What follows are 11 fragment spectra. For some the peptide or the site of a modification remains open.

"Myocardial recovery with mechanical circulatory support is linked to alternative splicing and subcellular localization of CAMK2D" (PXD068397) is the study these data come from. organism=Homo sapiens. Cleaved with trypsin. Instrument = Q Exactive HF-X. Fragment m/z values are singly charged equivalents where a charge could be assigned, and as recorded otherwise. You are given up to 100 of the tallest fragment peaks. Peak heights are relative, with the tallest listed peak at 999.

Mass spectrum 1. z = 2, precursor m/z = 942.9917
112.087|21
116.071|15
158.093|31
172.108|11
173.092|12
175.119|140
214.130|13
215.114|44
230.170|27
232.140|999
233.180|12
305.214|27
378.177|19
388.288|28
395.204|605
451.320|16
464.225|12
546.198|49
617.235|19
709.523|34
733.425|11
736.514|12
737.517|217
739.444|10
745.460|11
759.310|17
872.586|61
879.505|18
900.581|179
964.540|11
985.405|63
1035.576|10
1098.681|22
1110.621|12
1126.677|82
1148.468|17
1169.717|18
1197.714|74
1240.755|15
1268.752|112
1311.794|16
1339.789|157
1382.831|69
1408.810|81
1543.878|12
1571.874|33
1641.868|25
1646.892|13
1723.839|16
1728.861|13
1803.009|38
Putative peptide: [+304.2071]-K[+304.2071]YPEAAAC[+47.9847]YGR
Match confidence: 0.90
Fragment matches: imm R-17 at 112.087 | y1-17 at 158.093 | y1 at 175.119 | y2-18 at 214.130 | y2-17 at 215.114 | y2 at 232.140 | cleaved tag at 305.214 | y3-17 at 378.177 | y3 at 395.204 | y4 at 546.198 | y5 at 617.235 | a1 at 709.523 | b1 at 737.517 | y7 at 759.310 | a2 at 872.586 | b2 at 900.581 | y9 at 985.405 | a4 at 1098.681 | b4 at 1126.677 | y10 at 1148.468 | a5 at 1169.717 | b5 at 1197.714 | a6 at 1240.755 | b6 at 1268.752 | a7 at 1311.794 | b7 at 1339.789

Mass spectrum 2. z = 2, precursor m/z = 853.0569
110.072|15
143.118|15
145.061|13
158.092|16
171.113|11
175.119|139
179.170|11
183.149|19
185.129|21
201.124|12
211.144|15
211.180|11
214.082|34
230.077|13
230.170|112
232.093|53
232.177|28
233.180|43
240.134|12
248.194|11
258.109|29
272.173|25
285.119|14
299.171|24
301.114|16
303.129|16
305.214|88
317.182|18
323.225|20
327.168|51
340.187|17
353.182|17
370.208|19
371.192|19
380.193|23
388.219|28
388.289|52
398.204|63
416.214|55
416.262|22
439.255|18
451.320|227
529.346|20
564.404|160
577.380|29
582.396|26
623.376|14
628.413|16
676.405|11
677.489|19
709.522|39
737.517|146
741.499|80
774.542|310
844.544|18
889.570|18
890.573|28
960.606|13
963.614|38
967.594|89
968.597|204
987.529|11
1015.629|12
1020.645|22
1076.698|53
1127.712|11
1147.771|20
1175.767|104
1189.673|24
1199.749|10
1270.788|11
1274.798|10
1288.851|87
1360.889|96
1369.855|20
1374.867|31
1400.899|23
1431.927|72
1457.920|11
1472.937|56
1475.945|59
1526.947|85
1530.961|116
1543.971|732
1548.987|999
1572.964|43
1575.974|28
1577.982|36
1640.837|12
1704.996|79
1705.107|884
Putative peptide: [+304.2071]-K[+304.2071]PELVLAAVR at M+1
Match confidence: 0.85
Could also be: anything else (0.15)
Fragment matches: y1-17 at 158.092 | y1 at 175.119 | cleaved tag at 305.214 | y4 at 416.262 | y5 at 529.346 | y6 at 628.413 | a1 at 709.522 | b1 at 737.517 | y7 at 741.499 | b3 at 963.614 | y9 at 967.594 | y9+i at 968.597 | b4 at 1076.698 | a5 at 1147.771 | b5 at 1175.767 | b6 at 1288.851

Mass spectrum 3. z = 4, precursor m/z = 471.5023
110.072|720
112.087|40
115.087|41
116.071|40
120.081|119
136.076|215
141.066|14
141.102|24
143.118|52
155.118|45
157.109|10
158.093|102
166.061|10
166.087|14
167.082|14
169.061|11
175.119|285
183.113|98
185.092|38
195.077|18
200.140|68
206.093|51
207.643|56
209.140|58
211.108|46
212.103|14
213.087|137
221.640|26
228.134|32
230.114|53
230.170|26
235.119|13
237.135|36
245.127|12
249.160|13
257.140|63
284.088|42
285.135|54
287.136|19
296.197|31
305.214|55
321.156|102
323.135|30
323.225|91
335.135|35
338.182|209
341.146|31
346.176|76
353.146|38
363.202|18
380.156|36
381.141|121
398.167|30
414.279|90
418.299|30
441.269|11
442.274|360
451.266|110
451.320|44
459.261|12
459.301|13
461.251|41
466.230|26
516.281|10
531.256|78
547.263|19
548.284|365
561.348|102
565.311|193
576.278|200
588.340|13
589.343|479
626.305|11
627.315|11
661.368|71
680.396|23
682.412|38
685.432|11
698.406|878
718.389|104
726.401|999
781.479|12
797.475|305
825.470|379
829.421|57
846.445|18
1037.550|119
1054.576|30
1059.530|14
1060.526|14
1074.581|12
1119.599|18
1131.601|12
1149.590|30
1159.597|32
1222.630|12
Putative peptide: [+304.2071]-HFHVPDQGIN[-17.0265]IYR
Match confidence: 0.75
Could also be: anything else (0.25)
Fragment matches: imm H at 110.072 | imm R-17 at 112.087 | imm F at 120.081 | imm Y at 136.076 | y1-18 at 157.109 | y1-17 at 158.093 | y1 at 175.119 | int. IN[-17.0265]-28 at 183.113 | int. PD-28 at 185.092 | int. HV-28 at 209.140 | int. IN[-17.0265] at 211.108 | int. PD at 213.087 | b1^2 at 221.640 | int. HV at 237.135 | int. FH-28 at 257.140 | int. FH at 285.135 | cleaved tag at 305.214 | y2-17 at 321.156 | y2 at 338.182 | int. PDQ at 341.146 | int. PDQG at 398.167 | a1 at 414.279 | b1 at 442.274 | y3 at 451.266 | y4-17 at 531.256 | y4 at 548.284 | a2 at 561.348 | b2 at 589.343 | y5 at 661.368 | a3 at 698.406 | y6 at 718.389 | b3 at 726.401 | a4 at 797.475 | b4 at 825.470 | y7-17 at 829.421 | y7 at 846.445 | b6 at 1037.550 | b8 at 1222.630

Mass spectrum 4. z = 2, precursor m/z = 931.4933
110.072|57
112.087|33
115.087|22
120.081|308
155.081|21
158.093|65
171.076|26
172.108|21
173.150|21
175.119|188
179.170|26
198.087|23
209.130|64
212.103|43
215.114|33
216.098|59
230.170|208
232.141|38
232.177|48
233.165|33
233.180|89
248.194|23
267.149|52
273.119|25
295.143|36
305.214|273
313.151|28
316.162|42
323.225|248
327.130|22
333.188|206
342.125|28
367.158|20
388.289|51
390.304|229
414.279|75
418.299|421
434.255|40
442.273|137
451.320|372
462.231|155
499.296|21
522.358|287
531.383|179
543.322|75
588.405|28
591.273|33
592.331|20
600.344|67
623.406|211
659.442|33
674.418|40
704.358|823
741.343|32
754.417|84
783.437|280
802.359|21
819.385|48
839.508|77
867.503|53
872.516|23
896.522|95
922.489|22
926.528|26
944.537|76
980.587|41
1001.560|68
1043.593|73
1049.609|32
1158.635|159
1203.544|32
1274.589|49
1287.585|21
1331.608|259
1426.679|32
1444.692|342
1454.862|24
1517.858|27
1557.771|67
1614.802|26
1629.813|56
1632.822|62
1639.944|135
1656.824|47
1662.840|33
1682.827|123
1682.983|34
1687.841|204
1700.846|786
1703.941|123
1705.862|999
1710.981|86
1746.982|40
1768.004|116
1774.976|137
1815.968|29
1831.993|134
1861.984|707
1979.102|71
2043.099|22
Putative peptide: [+304.2071]-ILGAD[-18.0106]TSVDLEETGR
Match confidence: 0.55
Could also be: [+304.2071]-ILGADT[-18.0106]SVDLEETGR (0.25); [+304.2071]-ILGADTS[-18.0106]VDLEETGR (0.05)
Fragment matches for the first candidate: imm R-17 at 112.087 | y1-17 at 158.093 | y1 at 175.119 | y2-17 at 215.114 | y2 at 232.141 | cleaved tag at 305.214 | y3-17 at 316.162 | int. GAD[-18.0106]T at 327.130 | y3 at 333.188 | a1 at 390.304 | b1 at 418.299 | y4 at 462.231 | b2 at 531.383 | b3 at 588.405 | y5 at 591.273 | b4 at 659.442 | y6 at 704.358 | y7-17 at 802.359 | y7 at 819.385 | p-18^2 at 922.489 | b7-18 at 926.528 | b7 at 944.537 | b9 at 1158.635 | y11 at 1203.544 | y12 at 1274.589 | y13 at 1331.608 | y14-18 at 1426.679 | y14 at 1444.692 | p at 1861.984

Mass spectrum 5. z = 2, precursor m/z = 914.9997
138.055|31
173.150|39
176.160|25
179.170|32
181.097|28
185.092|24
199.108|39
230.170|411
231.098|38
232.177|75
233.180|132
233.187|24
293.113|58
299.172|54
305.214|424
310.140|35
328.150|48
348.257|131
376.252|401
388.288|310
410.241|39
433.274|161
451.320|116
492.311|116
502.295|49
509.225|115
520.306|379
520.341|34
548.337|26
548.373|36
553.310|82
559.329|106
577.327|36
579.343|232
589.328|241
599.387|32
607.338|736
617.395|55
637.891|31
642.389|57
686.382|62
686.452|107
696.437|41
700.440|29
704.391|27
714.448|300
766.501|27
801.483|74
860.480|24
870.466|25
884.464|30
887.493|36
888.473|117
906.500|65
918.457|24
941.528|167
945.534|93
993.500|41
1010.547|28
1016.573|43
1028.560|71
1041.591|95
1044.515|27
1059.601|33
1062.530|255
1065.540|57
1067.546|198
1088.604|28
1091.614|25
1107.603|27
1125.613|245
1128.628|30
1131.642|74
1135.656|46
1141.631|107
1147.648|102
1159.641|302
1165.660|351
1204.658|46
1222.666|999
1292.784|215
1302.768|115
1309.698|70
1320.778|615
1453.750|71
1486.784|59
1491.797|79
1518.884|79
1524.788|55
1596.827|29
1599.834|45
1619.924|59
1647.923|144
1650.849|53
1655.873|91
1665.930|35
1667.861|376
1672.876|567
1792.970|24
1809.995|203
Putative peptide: [+304.2071]-AGSSPPSK[+304.2071]PTEY
Match confidence: 0.99
Fragment matches: int. PT-18 at 181.097 | int. SP at 185.092 | int. PT at 199.108 | int. TE at 231.098 | y2-18 at 293.113 | cleaved tag at 305.214 | int. PTE-18 at 310.140 | int. PTE at 328.150 | a1 at 348.257 | b1 at 376.252 | b2 at 433.274 | a3 at 492.311 | b3-18 at 502.295 | y4 at 509.225 | b3 at 520.306 | int. SK[+304.2071] at 520.341 | a4 at 579.343 | b4-18 at 589.328 | int. PSK[+304.2071]-18 at 599.387 | b4 at 607.338 | int. PSK[+304.2071] at 617.395 | b5-18 at 686.382 | b5 at 704.391 | int. PPSK[+304.2071] at 714.448 | a7 at 860.480 | b7-18 at 870.466 | b7 at 888.473 | y5 at 941.528 | y6-18 at 1010.547 | y6 at 1028.560 | y7-18 at 1107.603 | y7 at 1125.613 | y8-18 at 1204.658 | y8 at 1222.666 | a8 at 1292.784 | b8-18 at 1302.768 | y9 at 1309.698 | b8 at 1320.778 | y11 at 1453.750 | b10 at 1518.884 | a11 at 1619.924 | b11 at 1647.923

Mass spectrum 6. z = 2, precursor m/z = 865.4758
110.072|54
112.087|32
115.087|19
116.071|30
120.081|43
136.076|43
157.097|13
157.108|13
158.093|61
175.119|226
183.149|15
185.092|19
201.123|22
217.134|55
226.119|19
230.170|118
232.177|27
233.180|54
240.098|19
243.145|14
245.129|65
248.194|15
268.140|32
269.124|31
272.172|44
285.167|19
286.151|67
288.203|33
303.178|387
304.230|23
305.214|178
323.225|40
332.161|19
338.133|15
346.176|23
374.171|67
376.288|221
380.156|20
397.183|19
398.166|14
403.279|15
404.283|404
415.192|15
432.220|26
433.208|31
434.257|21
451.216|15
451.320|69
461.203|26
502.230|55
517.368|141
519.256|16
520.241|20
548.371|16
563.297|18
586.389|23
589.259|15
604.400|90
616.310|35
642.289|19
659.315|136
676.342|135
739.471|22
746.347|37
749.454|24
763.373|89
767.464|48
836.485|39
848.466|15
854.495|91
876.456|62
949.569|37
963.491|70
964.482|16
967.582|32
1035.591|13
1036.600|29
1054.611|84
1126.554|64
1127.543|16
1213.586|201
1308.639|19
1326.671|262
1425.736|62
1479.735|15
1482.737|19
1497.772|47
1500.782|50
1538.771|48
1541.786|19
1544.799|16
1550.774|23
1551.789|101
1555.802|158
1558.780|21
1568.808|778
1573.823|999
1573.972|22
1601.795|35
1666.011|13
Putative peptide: [+304.2071]-VISYSLSPFEQR
Match confidence: 0.99
Fragment matches: imm R-17 at 112.087 | imm F at 120.081 | imm Y at 136.076 | int. SP-28 at 157.097 | y1-18 at 157.108 | y1-17 at 158.093 | y1 at 175.119 | int. SP at 185.092 | int. IS at 201.123 | int. PF-28 at 217.134 | int. PF at 245.129 | y2-18 at 285.167 | y2-17 at 286.151 | y2 at 303.178 | cleaved tag at 305.214 | int. SPF at 332.161 | int. SYS at 338.133 | int. PFE at 374.171 | a1 at 376.288 | b1 at 404.283 | y3-17 at 415.192 | y3 at 432.220 | int. ISYS at 451.216 | int. SPFE at 461.203 | int. PFEQ at 502.230 | b2 at 517.368 | b3-18 at 586.389 | b3 at 604.400 | y5-17 at 659.315 | y5 at 676.342 | a4 at 739.471 | y6-17 at 746.347 | b4-18 at 749.454 | y6 at 763.373 | b4 at 767.464 | b5-18 at 836.485 | b5 at 854.495 | y7 at 876.456 | b6-18 at 949.569 | y8 at 963.491 | b6 at 967.582 | b7-18 at 1036.600 | b7 at 1054.611 | y9 at 1126.554 | y10 at 1213.586 | y11 at 1326.671

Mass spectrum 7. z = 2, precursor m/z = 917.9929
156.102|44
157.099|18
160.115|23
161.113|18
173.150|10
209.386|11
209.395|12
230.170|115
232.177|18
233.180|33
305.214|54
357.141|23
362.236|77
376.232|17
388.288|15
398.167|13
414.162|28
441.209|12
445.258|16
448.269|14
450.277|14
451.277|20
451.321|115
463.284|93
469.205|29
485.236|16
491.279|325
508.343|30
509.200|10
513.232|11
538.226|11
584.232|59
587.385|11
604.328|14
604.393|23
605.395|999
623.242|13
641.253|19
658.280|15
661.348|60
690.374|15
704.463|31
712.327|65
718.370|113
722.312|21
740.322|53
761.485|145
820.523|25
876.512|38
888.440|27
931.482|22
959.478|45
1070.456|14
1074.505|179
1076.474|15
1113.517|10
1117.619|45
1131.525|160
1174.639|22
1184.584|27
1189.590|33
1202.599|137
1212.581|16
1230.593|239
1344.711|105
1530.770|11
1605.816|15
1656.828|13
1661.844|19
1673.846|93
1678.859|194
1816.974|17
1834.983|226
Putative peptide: [+304.2071]-GEP[+15.9949]GGP[+15.9949]GADGVPGK[+304.2071]
Match confidence: 0.75
Could also be: anything else (0.25)
Fragment matches: int. GV at 157.099 | cleaved tag at 305.214 | int. EP[+15.9949]GG at 357.141 | b1 at 362.236 | int. P[+15.9949]GGP[+15.9949]G at 398.167 | int. P[+15.9949]GADG at 414.162 | y1 at 451.321 | a2 at 463.284 | int. P[+15.9949]GGP[+15.9949]GA at 469.205 | b2 at 491.279 | y2 at 508.343 | int. P[+15.9949]GADGV at 513.232 | y3-18 at 587.385 | b3 at 604.328 | y3 at 605.395 | b4 at 661.348 | a5 at 690.374 | y4 at 704.463 | b5 at 718.370 | y5 at 761.485 | y6 at 876.512 | b7 at 888.440 | a8 at 931.482 | b8 at 959.478 | b9 at 1074.505 | b10-18 at 1113.517 | y9 at 1117.619 | b10 at 1131.525 | y10 at 1174.639 | a11 at 1202.599 | b11-18 at 1212.581 | b11 at 1230.593 | y12 at 1344.711 | p at 1834.983

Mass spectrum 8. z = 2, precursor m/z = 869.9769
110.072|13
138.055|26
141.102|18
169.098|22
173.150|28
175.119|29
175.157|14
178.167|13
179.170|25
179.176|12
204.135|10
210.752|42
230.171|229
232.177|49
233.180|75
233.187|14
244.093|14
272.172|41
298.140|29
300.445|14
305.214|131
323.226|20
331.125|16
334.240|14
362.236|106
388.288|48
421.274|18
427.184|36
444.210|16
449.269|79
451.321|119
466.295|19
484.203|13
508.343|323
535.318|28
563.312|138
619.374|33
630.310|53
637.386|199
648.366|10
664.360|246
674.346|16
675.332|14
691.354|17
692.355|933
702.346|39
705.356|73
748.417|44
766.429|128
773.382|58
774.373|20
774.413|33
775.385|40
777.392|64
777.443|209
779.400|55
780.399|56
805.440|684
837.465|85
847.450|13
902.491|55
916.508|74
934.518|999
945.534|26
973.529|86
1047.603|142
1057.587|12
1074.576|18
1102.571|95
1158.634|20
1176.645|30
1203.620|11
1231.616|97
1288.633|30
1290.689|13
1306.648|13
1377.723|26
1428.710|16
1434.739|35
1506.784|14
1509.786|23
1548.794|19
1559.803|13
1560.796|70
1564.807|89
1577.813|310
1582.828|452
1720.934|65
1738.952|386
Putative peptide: [+304.2071]-GSNELPAEEGK[+304.2071]
Match confidence: 0.99
Fragment matches: int. PA-28 at 141.102 | int. PA at 169.098 | int. NE at 244.093 | int. PAE at 298.140 | cleaved tag at 305.214 | int. SNE at 331.125 | a1 at 334.240 | b1 at 362.236 | a2 at 421.274 | int. PAEE at 427.184 | int. SNEL at 444.210 | b2 at 449.269 | y1 at 451.321 | int. PAEEG at 484.203 | y2 at 508.343 | a3 at 535.318 | b3 at 563.312 | y3-18 at 619.374 | y3 at 637.386 | a4 at 664.360 | b4-18 at 674.346 | b4-17 at 675.332 | b4 at 692.355 | y4-18 at 748.417 | y4 at 766.429 | a5 at 777.443 | b5 at 805.440 | y5 at 837.465 | b6 at 902.491 | y6-18 at 916.508 | y6 at 934.518 | a7 at 945.534 | b7 at 973.529 | y7 at 1047.603 | a8 at 1074.576 | b8 at 1102.571 | y8-18 at 1158.634 | y8 at 1176.645 | a9 at 1203.620 | b9 at 1231.616 | b10 at 1288.633 | y9 at 1290.689 | y10 at 1377.723 | p at 1738.952

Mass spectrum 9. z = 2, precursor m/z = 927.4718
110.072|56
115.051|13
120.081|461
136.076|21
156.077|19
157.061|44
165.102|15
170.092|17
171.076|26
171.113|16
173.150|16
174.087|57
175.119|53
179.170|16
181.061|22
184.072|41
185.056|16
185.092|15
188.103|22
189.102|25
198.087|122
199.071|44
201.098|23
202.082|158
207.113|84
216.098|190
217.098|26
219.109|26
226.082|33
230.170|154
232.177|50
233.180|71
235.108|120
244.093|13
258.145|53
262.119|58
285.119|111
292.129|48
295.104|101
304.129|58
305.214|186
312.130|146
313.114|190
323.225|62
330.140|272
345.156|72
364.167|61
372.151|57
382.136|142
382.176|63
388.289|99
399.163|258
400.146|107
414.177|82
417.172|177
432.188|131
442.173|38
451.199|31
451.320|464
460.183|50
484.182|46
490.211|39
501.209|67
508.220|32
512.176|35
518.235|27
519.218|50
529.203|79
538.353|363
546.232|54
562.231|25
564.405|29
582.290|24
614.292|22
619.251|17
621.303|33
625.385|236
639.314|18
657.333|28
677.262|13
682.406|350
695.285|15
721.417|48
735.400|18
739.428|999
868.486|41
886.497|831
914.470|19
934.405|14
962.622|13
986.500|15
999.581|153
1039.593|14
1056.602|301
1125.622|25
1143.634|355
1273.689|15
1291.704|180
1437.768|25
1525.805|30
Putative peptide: NSQSFFSGLFGGSSK[+304.2071]
Match confidence: 0.99
Fragment matches: int. GG at 115.051 | imm F at 120.081 | int. GL at 171.113 | a2 at 174.087 | b2-18 at 184.072 | b2-17 at 185.056 | int. SQ-28 at 188.103 | int. SQ-18 at 198.087 | b2 at 202.082 | int. SF-28 at 207.113 | int. SQ at 216.098 | int. SF-18 at 217.098 | int. SF at 235.108 | int. SGL at 258.145 | int. FGG at 262.119 | int. FSG at 292.129 | cleaved tag at 305.214 | b3-18 at 312.130 | b3-17 at 313.114 | b3 at 330.140 | int. SFF-18 at 364.167 | int. SFF at 382.176 | b4-18 at 399.163 | b4-17 at 400.146 | b4 at 417.172 | y1 at 451.320 | y2 at 538.353 | b5-18 at 546.232 | y3 at 625.385 | y4 at 682.406 | y5-18 at 721.417 | y5 at 739.428 | y6-18 at 868.486 | y6 at 886.497 | y7 at 999.581 | y8 at 1056.602 | y9-18 at 1125.622 | y9 at 1143.634 | y11 at 1437.768

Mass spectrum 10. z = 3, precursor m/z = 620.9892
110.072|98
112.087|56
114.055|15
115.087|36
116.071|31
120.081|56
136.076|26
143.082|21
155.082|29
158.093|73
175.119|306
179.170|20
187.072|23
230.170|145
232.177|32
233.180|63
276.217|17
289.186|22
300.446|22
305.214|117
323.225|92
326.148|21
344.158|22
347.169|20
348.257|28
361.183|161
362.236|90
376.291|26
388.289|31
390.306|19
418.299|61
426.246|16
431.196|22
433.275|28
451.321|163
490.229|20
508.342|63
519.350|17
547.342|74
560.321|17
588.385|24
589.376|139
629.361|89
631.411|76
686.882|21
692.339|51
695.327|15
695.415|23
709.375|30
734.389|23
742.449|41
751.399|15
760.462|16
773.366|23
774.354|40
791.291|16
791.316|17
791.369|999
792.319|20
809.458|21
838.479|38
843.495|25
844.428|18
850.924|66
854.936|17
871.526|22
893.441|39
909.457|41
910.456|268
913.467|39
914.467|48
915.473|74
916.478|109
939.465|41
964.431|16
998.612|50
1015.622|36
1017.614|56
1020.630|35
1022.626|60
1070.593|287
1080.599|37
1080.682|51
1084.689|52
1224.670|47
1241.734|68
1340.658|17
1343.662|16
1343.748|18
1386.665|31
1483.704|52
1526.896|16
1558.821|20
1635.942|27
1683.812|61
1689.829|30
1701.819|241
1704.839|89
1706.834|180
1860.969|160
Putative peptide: [+304.2071]-GPP[+15.9949]GLRGDPGFEGER
Match confidence: 0.65
Could also be: [+304.2071]-GP[+15.9949]PGLRGDPGFEGER (0.05); anything else (0.30)
Fragment matches for the first candidate: imm R-17 at 112.087 | imm F at 120.081 | y1-17 at 158.093 | y1 at 175.119 | cleaved tag at 305.214 | y3-17 at 344.158 | y3 at 361.183 | b1 at 362.236 | int. PGFE at 431.196 | y4 at 490.229 | b4 at 629.361 | b5 at 742.449 | y7-18 at 773.366 | y7 at 791.369 | b8 at 1070.593 | b10 at 1224.670

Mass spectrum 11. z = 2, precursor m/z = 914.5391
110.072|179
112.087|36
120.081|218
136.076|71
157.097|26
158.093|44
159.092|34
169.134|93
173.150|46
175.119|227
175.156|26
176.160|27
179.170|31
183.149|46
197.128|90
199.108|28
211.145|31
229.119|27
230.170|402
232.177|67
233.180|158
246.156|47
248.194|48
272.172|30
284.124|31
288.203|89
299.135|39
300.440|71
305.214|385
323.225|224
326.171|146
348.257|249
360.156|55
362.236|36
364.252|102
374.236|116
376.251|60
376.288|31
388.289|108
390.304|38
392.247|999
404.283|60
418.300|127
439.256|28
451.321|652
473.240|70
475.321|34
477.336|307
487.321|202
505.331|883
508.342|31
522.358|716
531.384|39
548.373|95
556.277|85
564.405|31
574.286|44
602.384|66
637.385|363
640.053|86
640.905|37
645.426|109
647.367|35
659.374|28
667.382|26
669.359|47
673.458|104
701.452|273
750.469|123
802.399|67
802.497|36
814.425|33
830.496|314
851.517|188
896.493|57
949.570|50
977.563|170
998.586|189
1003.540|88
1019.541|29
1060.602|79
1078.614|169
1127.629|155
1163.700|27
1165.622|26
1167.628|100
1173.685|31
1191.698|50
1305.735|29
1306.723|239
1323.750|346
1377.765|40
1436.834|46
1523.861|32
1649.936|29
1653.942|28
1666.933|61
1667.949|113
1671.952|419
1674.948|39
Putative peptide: [+304.2071]-SLPVEFTIDAK[+304.2071]
Match confidence: 0.99
Fragment matches: imm F at 120.081 | int. PV-28 at 169.134 | int. LP-28 at 183.149 | int. PV at 197.128 | int. LP at 211.145 | int. VE at 229.119 | cleaved tag at 305.214 | int. PVE at 326.171 | a1 at 364.252 | b1 at 392.247 | int. LPVE at 439.256 | y1 at 451.321 | int. PVEF at 473.240 | a2 at 477.336 | b2-18 at 487.321 | b2 at 505.331 | y2 at 522.358 | int. PVEFT at 574.286 | b3 at 602.384 | y3 at 637.385 | a4 at 673.458 | b4 at 701.452 | y4 at 750.469 | a5 at 802.497 | b5 at 830.496 | y5 at 851.517 | a6 at 949.570 | b6 at 977.563 | y6 at 998.586 | b7-18 at 1060.602 | b7 at 1078.614 | y7 at 1127.629 | a8 at 1163.700 | b8-18 at 1173.685 | b8 at 1191.698 | y9-18 at 1305.735 | b9 at 1306.723 | y9 at 1323.750 | b10 at 1377.765 | y10 at 1436.834